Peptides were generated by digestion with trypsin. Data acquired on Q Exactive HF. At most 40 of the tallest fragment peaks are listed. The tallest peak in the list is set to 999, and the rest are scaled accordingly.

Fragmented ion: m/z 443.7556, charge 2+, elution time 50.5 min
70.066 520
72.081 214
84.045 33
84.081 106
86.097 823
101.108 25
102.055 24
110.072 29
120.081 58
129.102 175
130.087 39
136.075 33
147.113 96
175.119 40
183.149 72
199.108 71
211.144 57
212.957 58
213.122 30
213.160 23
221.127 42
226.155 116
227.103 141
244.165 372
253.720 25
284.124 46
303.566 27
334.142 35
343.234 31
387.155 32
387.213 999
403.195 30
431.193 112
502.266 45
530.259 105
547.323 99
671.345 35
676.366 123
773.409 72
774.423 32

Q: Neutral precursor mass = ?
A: The calculation (m/z − 1.00728) × 2 returns 885.497 Da.

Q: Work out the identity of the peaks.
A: 147.113 is y(1) +K | 244.165 is y(2) +P | 343.234 is y(3) +V | 547.323 is y(5) +GF | 676.366 is y(6) +E | 387.213 is y(7)^2+ +P | 211.144 is b(2) +LP | 129.102 is y(1)-H2O | 130.087 is y(1)-NH3 | 226.155 is y(2)-H2O | 183.149 is a(2) | 199.108 is int. PE-CO | 227.103 is int. PE | 284.124 is int. PEG | 334.142 is int. EGF | 431.193 is int. PEGF | 530.259 is int. PEGFV | 70.066 is immonium P | 72.081 is immonium V | 84.045 is immonium E-H2O | 84.081 is immonium K-NH3 | 86.097 is immonium L/I | 101.108 is immonium K | 102.055 is immonium E | 120.081 is immonium F

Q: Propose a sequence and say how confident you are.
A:
- LPEGFVPK (confidence 99%)

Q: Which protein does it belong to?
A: Large ribosomal subunit protein mL66 (MRPS18A, A0AAA9S1F2), residues 135 to 142.

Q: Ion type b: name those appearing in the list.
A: b2.